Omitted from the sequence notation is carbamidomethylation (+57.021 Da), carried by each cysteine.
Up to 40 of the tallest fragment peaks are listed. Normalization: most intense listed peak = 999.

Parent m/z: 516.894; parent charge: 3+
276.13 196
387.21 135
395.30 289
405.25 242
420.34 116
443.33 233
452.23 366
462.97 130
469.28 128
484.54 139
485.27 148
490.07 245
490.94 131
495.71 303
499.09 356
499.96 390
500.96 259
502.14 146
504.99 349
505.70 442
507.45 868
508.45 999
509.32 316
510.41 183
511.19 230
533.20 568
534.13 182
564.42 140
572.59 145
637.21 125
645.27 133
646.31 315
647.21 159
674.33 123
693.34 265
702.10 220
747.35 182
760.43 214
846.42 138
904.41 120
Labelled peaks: b8²⁺ at 508.45; y4 at 533.20; b7²⁺ at 452.23; y5 at 646.31; b6²⁺ at 395.30; y3 at 405.25; b7-H2O²⁺ at 443.33; precursor-H2O³⁺ at 511.19; b11²⁺ at 702.10; y6 at 760.43; y2 at 276.13; y4 iso1 at 534.13; y5 iso1 at 647.21; b9²⁺ at 572.59; y3-H2O at 387.21; b10²⁺ at 637.21
Proposed sequence: LHM[Oxidation]DM[Oxidation]ENLQEEK (confidence 0.99)
Elemental formula: C62H101N17O25S2; Backbone bonds with an ion: 6 of 11; Organism: Mus musculus

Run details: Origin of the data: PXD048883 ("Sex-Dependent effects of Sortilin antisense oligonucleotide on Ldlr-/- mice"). Organism: Mus musculus. Sample details: material: aortic arch; genotype: Ldlr knockout; medium: high-fat diet; time: 15 weeks of treatment; treatment: control antisense oligonucleotide (ASO-CT). For digestion, trypsin was used. Spectra from Orbitrap Fusion Lumos, fragmentation method CID. MS2 resolution: low (0.5 m/z tolerance).